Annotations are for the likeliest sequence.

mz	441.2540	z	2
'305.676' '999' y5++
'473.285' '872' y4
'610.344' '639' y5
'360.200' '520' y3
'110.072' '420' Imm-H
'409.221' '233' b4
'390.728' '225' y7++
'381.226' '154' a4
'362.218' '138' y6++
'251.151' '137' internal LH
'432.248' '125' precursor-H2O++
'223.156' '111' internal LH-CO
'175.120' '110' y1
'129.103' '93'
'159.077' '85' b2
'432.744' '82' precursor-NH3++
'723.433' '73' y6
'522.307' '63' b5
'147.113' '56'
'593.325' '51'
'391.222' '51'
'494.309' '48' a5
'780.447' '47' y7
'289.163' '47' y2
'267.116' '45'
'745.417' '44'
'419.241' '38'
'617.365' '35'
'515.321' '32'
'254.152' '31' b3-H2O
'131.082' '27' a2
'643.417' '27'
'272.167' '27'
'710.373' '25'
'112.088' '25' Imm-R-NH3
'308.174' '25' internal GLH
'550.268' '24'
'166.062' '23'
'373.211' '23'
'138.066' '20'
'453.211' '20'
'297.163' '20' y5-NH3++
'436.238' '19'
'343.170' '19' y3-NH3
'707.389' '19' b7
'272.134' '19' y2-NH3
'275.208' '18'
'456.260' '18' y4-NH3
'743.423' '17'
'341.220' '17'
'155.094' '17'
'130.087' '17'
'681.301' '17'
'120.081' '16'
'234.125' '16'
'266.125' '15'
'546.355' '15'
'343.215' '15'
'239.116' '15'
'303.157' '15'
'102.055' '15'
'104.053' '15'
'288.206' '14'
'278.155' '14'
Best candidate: TGLHIANR (confident)
Modified residues: none | Theoretical neutral mass: 880.4879 Da | Matched intensity: 85% | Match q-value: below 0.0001 | Source protein: Phenylacetate-coenzyme A ligase, putative (DVU_3253, Q726B2) | Protein positions: 256-263 | Residues the ladder does not order: none

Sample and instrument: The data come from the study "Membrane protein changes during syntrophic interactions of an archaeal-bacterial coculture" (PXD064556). The study covers Nitratidesulfovibrio vulgaris str. Hildenborough and Methanococcus maripaludis S2. Cleavage enzyme: trypsin. Acquired on Orbitrap Exploris 480 with HCD.